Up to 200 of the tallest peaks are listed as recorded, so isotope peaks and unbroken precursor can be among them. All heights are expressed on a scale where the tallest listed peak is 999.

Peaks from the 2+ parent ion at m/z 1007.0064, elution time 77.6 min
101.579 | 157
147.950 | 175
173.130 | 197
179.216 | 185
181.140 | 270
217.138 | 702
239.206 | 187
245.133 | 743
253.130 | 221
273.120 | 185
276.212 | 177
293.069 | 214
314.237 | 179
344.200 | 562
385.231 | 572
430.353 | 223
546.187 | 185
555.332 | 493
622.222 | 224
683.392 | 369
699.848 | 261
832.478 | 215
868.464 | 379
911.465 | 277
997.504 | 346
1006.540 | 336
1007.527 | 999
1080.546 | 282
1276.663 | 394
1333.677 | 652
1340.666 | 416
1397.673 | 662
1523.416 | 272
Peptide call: MLVSGQGPVM[Oxidation]ENAQGLGFR[Label:13C(6)]
Confidence in the match: very strong
Modifications: oxidation on M10 and a heavy SILAC label on R19; Molecular formula: C79[13C]6H139N25O27S2; Calculated mass: 2011.9915 Da; Mass error: +3.4 ppm; Explained intensity: 54%; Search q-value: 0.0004; Protein's organism: Homo sapiens; Neutral mass: 2011.998 Da; Residues whose order the peaks leave open: M1-L2, S4-Q6, P8-M10, N12-A13, G15-L16, G17-F18
Interpreted peaks:
| m/z | ion |
|---|---|
| 181.14 | y1 |
| 385.23 | y3 |
| 555.33 | y5 |
| 683.39 | y6 |
| 868.46 | y8 |
| 997.50 | y9 |
| 1340.67 | y12 |
| 1397.67 | y13 |
| 245.13 | b2 |
| 344.20 | b3 |
| 1080.55 | y10-CH4SO |
| 1276.66 | y12-CH4SO |
| 217.14 | a2 |
| 273.12 | int SGQ |

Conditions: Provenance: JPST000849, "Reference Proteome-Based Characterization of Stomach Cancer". The sample was taken from Homo sapiens. Sample conditions: strain: SNU-16; material: cells; health: stomach cancer; fraction: fraction 6. Proteins were cut into peptides with trypsin. Acquisition details: instrument Q Exactive, fragmentation HCD.